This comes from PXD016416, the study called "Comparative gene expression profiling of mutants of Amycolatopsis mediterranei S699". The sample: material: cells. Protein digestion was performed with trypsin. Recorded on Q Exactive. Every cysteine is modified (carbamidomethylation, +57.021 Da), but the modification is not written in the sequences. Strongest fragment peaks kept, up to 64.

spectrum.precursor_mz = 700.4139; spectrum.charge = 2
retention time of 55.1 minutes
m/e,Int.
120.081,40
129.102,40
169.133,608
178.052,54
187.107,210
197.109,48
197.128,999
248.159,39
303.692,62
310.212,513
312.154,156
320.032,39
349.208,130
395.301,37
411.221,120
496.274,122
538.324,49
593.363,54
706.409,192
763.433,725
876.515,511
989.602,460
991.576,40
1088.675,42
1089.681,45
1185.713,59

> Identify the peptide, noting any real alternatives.
DVPVILGPLFTTK, probability 99%

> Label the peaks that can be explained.
120.081 is F immonium, 129.102 is y1-H2O, 169.133 is int(VP-CO), 187.107 is a2, 197.128 is int(VP), 248.159 is y2, 310.212 is int(PVI), 312.154 is b3, 349.208 is y3, 411.221 is b4, 496.274 is y4, 593.363 is y11++, 706.409 is y6, 763.433 is y7, 876.515 is y8, 989.602 is y9, 1088.675 is y10, 1089.681 is y10 13C, 1185.713 is y11